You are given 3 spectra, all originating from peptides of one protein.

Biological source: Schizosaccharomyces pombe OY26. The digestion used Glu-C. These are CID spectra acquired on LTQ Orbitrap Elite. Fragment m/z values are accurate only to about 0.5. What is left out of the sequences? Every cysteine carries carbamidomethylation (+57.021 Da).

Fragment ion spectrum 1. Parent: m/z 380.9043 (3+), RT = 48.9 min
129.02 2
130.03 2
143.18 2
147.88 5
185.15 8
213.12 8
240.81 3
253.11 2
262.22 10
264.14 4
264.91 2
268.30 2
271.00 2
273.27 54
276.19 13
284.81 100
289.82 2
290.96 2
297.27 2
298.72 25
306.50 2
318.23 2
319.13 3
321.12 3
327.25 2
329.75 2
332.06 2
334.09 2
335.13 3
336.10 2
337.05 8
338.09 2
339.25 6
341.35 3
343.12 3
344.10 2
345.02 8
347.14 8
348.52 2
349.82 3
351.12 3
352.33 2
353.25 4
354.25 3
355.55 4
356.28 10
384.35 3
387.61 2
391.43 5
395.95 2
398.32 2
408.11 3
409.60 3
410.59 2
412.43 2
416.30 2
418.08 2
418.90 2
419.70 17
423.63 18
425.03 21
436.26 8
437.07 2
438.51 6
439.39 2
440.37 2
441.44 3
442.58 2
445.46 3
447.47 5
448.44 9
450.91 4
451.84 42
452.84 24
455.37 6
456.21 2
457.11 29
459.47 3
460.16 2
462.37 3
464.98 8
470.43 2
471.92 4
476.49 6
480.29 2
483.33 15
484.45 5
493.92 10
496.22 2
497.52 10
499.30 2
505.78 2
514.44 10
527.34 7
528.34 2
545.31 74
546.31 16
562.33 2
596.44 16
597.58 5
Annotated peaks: 213.12 (b2), 273.27 (y5²⁺), 298.72 (b6²⁺), 341.35 (b3), 356.28 (y7-H2O²⁺), 448.44 (y4), 483.33 (b5), 484.45 (b5 iso1), 497.52 (b10²⁺), 514.44 (y10²⁺), 545.31 (y5), 546.31 (y5 iso1), 596.44 (b6), 597.58 (b6 iso1)
Best hit: IVKAAIPKATE
ID confidence: confident

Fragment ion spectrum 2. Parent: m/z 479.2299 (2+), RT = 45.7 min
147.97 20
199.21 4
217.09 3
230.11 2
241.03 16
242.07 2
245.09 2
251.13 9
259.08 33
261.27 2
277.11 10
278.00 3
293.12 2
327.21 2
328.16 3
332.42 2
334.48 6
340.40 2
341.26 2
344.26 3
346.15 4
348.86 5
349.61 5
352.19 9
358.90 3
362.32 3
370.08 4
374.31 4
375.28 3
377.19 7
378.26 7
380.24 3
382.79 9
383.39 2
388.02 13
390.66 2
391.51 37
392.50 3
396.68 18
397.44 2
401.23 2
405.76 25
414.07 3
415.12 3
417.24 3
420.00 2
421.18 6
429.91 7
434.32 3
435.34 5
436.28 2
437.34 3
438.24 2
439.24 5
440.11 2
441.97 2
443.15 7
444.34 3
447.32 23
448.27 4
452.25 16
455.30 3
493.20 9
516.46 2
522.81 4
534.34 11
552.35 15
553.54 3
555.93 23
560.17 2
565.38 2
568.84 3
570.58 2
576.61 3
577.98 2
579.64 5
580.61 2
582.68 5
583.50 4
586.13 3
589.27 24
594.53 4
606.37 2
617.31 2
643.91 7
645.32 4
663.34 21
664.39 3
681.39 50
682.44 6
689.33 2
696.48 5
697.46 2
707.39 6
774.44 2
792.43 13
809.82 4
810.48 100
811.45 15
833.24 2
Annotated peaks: 147.97 (y1), 251.13 (b2), 259.08 (y2-H2O), 277.11 (y2), 352.19 (b3), 405.76 (b7²⁺), 447.32 (b4-H2O), 448.27 (b4-H2O iso1), 493.20 (y4), 534.34 (b5-H2O), 552.35 (b5), 553.54 (b5 iso1), 663.34 (b6-H2O), 664.39 (b6-H2O iso1), 681.39 (b6), 682.44 (b6 iso1), 689.33 (y6-H2O), 707.39 (y6), 792.43 (b7-H2O), 810.48 (b7), 811.45 (b7 iso1)
Best hit: IHTLSEEE
ID confidence: confident

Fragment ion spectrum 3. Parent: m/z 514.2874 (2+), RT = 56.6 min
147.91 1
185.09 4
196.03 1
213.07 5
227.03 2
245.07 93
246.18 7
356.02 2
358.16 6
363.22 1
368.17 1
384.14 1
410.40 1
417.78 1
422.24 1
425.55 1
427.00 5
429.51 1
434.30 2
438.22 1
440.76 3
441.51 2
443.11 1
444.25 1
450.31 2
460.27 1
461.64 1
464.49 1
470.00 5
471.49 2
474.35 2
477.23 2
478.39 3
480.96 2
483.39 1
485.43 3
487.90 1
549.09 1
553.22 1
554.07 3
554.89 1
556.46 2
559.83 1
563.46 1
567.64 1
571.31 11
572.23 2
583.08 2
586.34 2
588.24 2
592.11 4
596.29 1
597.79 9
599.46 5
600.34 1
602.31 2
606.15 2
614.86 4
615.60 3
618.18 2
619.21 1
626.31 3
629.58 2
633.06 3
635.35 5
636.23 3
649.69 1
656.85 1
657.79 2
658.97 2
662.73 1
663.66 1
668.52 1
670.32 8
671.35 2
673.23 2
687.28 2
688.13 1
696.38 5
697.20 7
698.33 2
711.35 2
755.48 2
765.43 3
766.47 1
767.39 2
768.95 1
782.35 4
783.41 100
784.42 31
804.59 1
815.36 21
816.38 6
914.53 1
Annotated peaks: 185.09 (a2), 213.07 (b2), 245.07 (y2), 358.16 (y3), 571.31 (a5), 670.32 (b6), 671.35 (b6 iso1), 687.28 (y6), 688.13 (y6 iso1), 765.43 (b7-H2O), 783.41 (b7), 784.42 (b7 iso1), 815.36 (y7), 816.38 (y7 iso1)
Best hit: IVKEEALPE
ID confidence: confident

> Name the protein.
V-type proton ATPase subunit E (vma4, O13687).

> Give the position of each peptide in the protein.
IHTLSEEE (30-37), IVKAAIPKATE (143-153), IVKEEALPE (203-211).

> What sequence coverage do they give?
28 out of 227 residues (12%).